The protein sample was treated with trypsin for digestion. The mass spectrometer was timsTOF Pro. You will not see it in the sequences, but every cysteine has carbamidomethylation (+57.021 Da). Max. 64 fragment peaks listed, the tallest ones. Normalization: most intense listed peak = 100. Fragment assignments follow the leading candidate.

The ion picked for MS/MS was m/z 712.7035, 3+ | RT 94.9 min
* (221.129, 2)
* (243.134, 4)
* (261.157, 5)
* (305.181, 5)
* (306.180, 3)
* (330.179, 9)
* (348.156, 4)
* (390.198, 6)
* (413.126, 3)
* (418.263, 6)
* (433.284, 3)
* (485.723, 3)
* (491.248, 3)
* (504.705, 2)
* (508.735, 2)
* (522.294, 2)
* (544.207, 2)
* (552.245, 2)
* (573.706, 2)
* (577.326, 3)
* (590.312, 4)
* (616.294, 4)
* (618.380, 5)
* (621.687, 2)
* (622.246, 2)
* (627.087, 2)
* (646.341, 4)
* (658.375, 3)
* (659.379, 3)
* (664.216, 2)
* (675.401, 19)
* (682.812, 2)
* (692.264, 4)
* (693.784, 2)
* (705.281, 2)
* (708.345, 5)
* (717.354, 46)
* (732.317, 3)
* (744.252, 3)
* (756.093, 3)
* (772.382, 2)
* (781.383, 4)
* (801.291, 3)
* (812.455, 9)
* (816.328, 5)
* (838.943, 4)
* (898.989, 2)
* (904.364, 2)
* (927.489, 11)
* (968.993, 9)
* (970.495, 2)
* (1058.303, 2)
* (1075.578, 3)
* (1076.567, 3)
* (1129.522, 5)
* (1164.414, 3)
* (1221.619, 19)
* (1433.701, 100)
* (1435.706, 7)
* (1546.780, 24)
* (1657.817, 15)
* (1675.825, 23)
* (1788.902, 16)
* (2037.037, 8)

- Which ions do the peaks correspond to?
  {"305.181": "y_3 +TGK", "418.263": "y_4 +I", "618.380": "y_6 +SL", "675.401": "y_7 +G", "812.455": "y_8 +H", "927.489": "y_9 +D", "1221.619": "y_11 +FF", "1433.701": "y_13 +PD", "717.354": "y_13^2+", "1546.780": "y_14 +L", "1675.825": "y_15 +E", "1788.902": "y_16 +L", "2037.037": "y_18 +TF", "590.312": "b_5", "658.375": "y_7-NH3", "708.345": "y_13-H2O^2+", "1657.817": "y_15-H2O", "330.179": "b_3-H2O", "243.134": "internal LE", "261.157": "internal FL", "390.198": "internal FLE", "491.248": "internal TFLE", "622.246": "internal PDFFD"}

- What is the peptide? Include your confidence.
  {"VTFLELPDFFDHGSLITGK": "99%"}

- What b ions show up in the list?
  b5.

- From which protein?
  Alpha-2-macroglobulin-like (LOC113067752, A0A6P6MHV2, Carassius auratus), residues 368 to 386.

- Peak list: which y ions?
  y3, y4, y6, y7, y8, y9, y11, y13, y14, y15, y16 and y18.

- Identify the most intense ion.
  m/z 1433.701 is due to y_13, that is, the last 13 residues (PDFFDHGSLITGK), charge 1+.